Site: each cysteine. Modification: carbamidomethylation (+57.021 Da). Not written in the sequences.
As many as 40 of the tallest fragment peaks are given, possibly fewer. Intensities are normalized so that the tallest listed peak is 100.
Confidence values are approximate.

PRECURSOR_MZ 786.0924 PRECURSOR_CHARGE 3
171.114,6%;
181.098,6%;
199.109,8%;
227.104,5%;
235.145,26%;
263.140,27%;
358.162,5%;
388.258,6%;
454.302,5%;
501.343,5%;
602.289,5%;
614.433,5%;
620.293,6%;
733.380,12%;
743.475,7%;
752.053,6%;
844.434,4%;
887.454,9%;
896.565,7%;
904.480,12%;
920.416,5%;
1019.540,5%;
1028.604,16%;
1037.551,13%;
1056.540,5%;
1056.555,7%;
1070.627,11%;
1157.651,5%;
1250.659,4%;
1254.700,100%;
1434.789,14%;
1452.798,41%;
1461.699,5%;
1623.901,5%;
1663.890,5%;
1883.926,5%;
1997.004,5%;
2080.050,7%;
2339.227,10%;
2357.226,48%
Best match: VYVEELK(carb)PTPEGDLEILLQK (prob. 0.90)
Modified residues: carbamylation on K7
Chemical formula: C107H174N24O35
Theoretical neutral mass: 2355.2573 Da
Bonds covered: 11 of 19
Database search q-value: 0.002
From protein: Beta-lactoglobulin (LGB, P02754)
Protein positions: 57-76
Protein's organism: Bos taurus
Precursor neutral mass: 2355.255 Da
Matched peaks:
171.114,6% <int PT-CO>;
181.098,6% <int PT-H2O>;
199.109,8% <int PT>;
227.104,5% <int PE>;
235.145,26% <a2>;
263.140,27% <b2>;
358.162,5% <int VEE>;
388.258,6% <y3>;
454.302,5% <unknown>;
501.343,5% <y4>;
602.289,5% <b5-H2O>;
614.433,5% <y5>;
620.293,6% <b5>;
733.380,12% <b6>;
743.475,7% <y6>;
752.053,6% <unknown>;
844.434,4% <unknown>;
887.454,9% <b7-NH3>;
896.565,7% <unknown>;
904.480,12% <b7>;
920.416,5% <unknown>;
1019.540,5% <unknown>;
1028.604,16% <y9>;
1037.551,13% <unknown>;
1056.540,5% <unknown>;
1056.555,7% <unknown>;
1070.627,11% <unknown>;
1157.651,5% <y10>;
1250.659,4% <unknown>;
1254.700,100% <y11>;
1434.789,14% <y13-H2O>;
1452.798,41% <y13>;
1461.699,5% <unknown>;
1623.901,5% <y14>;
1663.890,5% <unknown>;
1883.926,5% <unknown>;
1997.004,5% <unknown>;
2080.050,7% <unknown>;
2339.227,10% <unknown>;
2357.226,48% <unknown>

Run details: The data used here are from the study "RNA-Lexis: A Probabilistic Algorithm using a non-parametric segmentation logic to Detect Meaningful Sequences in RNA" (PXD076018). The sample comes from Homo sapiens. The protease used was trypsin. The peptides were measured on Orbitrap Exploris 480. Fragment m/z values are singly charged equivalents where a charge could be assigned, and as recorded otherwise.